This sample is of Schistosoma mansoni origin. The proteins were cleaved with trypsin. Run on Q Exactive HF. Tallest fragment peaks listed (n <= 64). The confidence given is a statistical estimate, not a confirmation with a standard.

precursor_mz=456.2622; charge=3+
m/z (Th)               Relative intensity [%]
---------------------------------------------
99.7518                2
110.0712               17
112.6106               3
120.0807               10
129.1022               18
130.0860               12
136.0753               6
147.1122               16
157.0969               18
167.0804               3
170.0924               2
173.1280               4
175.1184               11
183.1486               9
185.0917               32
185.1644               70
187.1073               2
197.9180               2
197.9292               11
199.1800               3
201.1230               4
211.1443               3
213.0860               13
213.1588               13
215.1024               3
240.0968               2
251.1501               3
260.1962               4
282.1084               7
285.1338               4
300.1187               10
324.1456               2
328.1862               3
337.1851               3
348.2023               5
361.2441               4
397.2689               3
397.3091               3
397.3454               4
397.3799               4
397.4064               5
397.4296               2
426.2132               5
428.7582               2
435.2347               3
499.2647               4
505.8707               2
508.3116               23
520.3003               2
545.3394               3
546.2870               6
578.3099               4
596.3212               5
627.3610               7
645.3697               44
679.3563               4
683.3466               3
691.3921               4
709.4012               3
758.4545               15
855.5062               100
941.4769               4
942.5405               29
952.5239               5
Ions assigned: 110.0712 imm. H; 120.0807 imm. F; 129.1022 y1-H2O; 130.0860 y1-NH3; 147.1122 y1; 157.0969 PS-CO internal; 167.0804 PS-H2O internal; 183.1486 PI-CO internal; 185.0917 PS internal; 185.1644 a2; 187.1073 VD-CO internal; 211.1443 PI internal; 213.0860 DP internal; 213.1588 b2; 215.1024 VD internal; 251.1501 IH internal; 260.1962 y2; 282.1084 DPS-H2O internal; 285.1338 HF internal; 300.1187 DPS internal; 328.1862 b3; 348.2023 PIH internal; 361.2441 y3; 435.2347 SPIH internal; 499.2647 IHFT internal; 508.3116 y4; 520.3003 y9++; 596.3212 PIHFT internal; 627.3610 y5-H2O; 645.3697 y5; 679.3563 PSPIHF internal; 709.4012 PIHFTL internal; 758.4545 y6; 855.5062 y7; 942.5405 y8
Proposed peptide: LVDPSPIHFTLK
P(correct): 99%
Not ruled out: -
Formula: C65H103N15O17
Bonds covered: 10 of 11
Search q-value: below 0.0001
Measured neutral mass: 1365.765 Da
Order not shown by the fragments: L1-V2